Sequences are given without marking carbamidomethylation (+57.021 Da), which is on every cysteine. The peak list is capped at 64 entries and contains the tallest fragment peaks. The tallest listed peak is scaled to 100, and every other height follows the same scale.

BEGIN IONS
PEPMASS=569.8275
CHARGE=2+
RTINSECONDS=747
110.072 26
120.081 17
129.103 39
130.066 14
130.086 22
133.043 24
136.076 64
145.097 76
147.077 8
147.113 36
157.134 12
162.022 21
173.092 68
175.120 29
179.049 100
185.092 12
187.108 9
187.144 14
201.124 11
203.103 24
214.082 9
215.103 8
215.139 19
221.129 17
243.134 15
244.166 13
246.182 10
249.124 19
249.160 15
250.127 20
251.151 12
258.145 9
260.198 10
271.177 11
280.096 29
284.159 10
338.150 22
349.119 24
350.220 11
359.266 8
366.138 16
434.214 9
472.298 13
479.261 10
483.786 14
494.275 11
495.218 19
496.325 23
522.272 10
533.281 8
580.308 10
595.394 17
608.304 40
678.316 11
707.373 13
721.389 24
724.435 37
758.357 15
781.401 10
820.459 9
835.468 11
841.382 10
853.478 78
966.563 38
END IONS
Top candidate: TAIEEVHIVK, probability 0.99
Mods: none
Chemical formula: C51H87N13O16
Calculated mass: 1137.6394 Da
Precursor error: +0.9 ppm
Specificity: one end was not made by the enzyme
Order taken from the database: T1-A2
Peak assignments: 110.072 (H immonium), 129.103 (y1-H2O), 130.086 (y1-NH3), 145.097 (a2), 147.113 (y1), 173.092 (b2), 246.182 (y2), 350.220 (internal VHI), 359.266 (y3), 479.261 (internal EVHI), 483.786 (y8 2+), 495.218 (internal EEVH), 496.325 (y4), 595.394 (y5), 724.435 (y6), 835.468 (y7-H2O), 853.478 (y7), 966.563 (y8)

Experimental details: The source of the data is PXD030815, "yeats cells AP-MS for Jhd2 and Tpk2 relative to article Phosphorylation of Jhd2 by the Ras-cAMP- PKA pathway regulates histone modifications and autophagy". Sample organism: Saccharomyces cerevisiae. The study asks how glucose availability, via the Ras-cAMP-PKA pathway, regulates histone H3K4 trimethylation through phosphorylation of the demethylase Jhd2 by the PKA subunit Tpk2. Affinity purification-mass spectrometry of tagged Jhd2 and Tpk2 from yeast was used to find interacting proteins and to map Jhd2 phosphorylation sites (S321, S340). The sample: material: affinity-purified protein complexes from cell lysate; medium: YPD rich medium; time: grown to OD600 1.0; extract: anti-FLAG or IgG bead affinity purification, on-bead trypsin digest. Digested with trypsin. Precursors were fragmented using HCD; instrument: Q Exactive HF.